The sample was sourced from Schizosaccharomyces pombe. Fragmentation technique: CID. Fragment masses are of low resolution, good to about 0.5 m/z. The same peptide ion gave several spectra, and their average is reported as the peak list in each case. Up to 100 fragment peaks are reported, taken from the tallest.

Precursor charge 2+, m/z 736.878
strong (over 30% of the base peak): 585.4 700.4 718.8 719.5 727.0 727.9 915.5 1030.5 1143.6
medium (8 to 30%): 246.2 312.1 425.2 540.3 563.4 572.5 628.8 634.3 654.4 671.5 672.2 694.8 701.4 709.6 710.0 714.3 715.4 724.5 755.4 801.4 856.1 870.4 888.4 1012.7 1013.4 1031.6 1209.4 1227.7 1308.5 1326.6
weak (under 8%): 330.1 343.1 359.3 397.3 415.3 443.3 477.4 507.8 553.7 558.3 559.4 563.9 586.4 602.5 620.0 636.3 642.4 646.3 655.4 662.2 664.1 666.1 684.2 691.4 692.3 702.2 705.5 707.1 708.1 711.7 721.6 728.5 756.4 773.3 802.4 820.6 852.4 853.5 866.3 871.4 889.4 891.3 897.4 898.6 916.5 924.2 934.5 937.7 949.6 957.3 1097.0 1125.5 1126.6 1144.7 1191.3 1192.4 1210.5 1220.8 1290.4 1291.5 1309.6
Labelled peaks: 246.2 is y2 | 359.3 is y3 | 585.4 is y5 | 700.4 is y6 | 801.4 is y7 | 915.5 is y8 | 1030.5 is y9 | 1143.6 is y10 | 572.5 is y10++ | 628.8 is y11++ | 330.1 is b3 | 443.3 is b4 | 558.3 is b5 | 773.3 is b7 | 888.4 is b8 | 1227.7 is b11 | 1326.6 is b12 | 897.4 is y8-H2O | 1013.4 is y9-NH3 | 1125.5 is y10-H2O | 563.4 is y10-H2O++ | 312.1 is b3-H2O | 425.2 is b4-H2O | 540.3 is b5-H2O | 654.4 is b6-H2O | 755.4 is b7-H2O | 870.4 is b8-H2O | 415.3 is a4 | 672.2 is b6 or y12++ | 559.4 is b5 13C | 586.4 is y5 13C | 802.4 is y7 13C | 889.4 is b8 13C | 916.5 is y8 13C | 1031.6 is y9 13C | 1144.7 is y10 13C
Best candidate: ESIIDNTDPEIVK (prob. 99%)
Backbone bonds with an ion: 10 of 12 | Protein: Uncharacterized membrane protein C6F6.13c (SPAC607.08c, Q9US10) | Location: 34-46 | Organism: Schizosaccharomyces pombe | Order not fixed by the main ion series: E1-S2, P9-E10